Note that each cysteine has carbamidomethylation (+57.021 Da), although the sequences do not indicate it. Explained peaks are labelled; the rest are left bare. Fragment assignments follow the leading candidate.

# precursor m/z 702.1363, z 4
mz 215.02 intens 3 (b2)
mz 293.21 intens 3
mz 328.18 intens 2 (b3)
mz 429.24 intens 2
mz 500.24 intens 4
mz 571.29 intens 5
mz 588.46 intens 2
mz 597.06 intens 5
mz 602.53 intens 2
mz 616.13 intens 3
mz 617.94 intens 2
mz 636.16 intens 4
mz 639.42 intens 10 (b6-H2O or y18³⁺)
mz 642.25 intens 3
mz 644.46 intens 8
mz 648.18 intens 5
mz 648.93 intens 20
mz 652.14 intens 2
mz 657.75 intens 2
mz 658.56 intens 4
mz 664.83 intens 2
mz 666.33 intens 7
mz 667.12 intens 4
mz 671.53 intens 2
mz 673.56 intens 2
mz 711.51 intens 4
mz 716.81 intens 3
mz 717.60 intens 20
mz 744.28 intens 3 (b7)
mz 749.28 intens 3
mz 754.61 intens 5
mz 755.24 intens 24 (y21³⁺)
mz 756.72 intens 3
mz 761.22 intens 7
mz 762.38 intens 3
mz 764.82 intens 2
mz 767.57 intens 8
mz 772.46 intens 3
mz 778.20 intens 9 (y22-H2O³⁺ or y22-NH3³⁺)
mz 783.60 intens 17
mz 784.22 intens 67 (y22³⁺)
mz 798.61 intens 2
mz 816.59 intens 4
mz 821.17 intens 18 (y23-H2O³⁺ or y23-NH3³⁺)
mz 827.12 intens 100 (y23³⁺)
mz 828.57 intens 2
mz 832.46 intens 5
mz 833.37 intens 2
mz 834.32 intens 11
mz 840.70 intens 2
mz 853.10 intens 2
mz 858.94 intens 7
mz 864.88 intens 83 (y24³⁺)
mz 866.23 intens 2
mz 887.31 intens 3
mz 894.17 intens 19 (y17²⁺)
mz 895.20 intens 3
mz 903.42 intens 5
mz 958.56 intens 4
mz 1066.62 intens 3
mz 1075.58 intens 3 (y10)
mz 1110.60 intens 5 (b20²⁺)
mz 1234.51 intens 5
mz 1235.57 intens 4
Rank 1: DVIESISFKGPSQTIKTHHNVGGLLK
Posterior probability: 0.99
Modifications: none; Molecular formula: C125H205N35O38; Theoretical neutral mass: 2804.5185 Da; Precursor error: -0.8 ppm; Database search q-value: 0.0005; Species: Schizosaccharomyces pombe; Neutral mass: 2804.516 Da; Order not fixed by the main ion series: D1-V2, I6-S7, F8-K9, G10-K16, T17-N20, V21-K26

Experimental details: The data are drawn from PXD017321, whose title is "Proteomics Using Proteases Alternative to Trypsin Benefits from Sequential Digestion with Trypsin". The sample was taken from Schizosaccharomyces pombe OY26. Experimental condition: strain: oy26; material: whole cell lysate; extract: in-gel digest with AspN. Digest: Asp-N. Tandem mass spectra were obtained on LTQ Orbitrap Elite by means of CID fragmentation. Expect fragment mass errors of up to 0.5 m/z.